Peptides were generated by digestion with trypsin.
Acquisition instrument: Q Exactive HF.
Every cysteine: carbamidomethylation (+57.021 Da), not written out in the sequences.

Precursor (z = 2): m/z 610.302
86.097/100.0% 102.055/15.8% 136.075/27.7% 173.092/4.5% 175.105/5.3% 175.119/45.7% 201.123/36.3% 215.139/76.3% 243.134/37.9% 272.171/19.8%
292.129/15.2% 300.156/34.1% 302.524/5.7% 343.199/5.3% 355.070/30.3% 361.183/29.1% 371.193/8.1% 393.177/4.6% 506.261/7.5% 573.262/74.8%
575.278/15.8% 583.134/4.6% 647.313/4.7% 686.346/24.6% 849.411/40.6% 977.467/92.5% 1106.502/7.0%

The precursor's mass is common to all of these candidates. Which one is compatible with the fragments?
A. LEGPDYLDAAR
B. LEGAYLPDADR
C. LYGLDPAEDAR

Result: B, LEGAYLPDADR.

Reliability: 0.99
Marked peaks:
- imm. L/I, 86.097
- imm. E, 102.055
- imm. Y, 136.075
- y1, 175.119
- a2, 215.139
- b2, 243.134
- internal GAY, 292.129
- b3, 300.156
- a4, 343.199
- y3, 361.183
- b4, 371.193
- y5, 573.262
- y6, 686.346
- y7, 849.411
- y9, 977.467
- y10, 1106.502